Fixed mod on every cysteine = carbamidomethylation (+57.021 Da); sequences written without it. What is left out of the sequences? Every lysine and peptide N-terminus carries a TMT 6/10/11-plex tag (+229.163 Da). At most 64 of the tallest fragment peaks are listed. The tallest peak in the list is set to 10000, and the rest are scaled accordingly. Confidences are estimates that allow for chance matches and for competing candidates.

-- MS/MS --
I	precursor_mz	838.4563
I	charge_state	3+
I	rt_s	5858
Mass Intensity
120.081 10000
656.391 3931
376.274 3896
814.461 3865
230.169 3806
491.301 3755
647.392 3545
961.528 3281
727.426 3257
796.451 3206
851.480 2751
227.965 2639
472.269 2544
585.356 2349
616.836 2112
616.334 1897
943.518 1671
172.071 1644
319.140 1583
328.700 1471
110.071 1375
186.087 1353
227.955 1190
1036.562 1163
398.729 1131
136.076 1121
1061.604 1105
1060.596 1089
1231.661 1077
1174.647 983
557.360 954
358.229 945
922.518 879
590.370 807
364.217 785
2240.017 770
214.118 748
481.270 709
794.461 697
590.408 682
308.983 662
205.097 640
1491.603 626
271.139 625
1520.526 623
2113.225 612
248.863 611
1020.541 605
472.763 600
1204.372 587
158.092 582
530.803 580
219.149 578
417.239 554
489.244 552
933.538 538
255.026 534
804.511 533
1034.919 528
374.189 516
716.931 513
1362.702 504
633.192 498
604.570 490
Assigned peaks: 120.08 Imm-F; 158.09 NA-CO internal; 172.07 NG internal; 186.09 NA internal; 205.10 GF internal; 214.12 VN internal; 230.17 whole tag; 271.14 VNG internal; 319.14 NGF internal; 358.23 b1; 376.27 y1; 417.24 y6-H2O++; 472.27 b2; 491.30 y2; 557.36 a3; 585.36 b3; 590.37 y3; 647.39 y4; 656.39 b4; 727.43 b5; 794.46 y5; 796.45 b6-H2O; 814.46 b6; 851.48 y6; 922.52 y7; 933.54 a7; 943.52 b7-H2O; 961.53 b7; 1036.56 y8; 1060.60 b8; 1061.60 b8 13C; 1174.65 b9; 1231.66 b10
Top candidate: QNLAASFVNGFVNAGFGVDK, probability 0.99
Mods: only the fixed ones
Molecular formula: C109[13C]8H179N27[15N]2O32
Calculated mass: 2512.3480 Da
Matched intensity: 72%
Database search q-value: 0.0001
Source protein: 26S proteasome non-ATPase regulatory subunit 2 (Rpn1, Q9VW54)
Stretches of unproven order: F11-V12

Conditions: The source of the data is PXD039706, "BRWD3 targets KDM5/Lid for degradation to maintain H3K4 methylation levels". Taxonomy: Drosophila melanogaster. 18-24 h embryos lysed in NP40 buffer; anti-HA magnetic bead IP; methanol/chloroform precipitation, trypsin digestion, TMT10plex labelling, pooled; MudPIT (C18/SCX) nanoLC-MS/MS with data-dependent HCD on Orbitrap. Recorded for this sample: material: embryos; time: 18-24 h after egg laying; extract: anti-HA immunoprecipitation; mixed conditions: BRWD3-HA IP and Oregon-R control IP, 3 replicates each. Peptides were produced with trypsin as the protease. The instrument was Orbitrap Fusion, and the fragmentation method was HCD.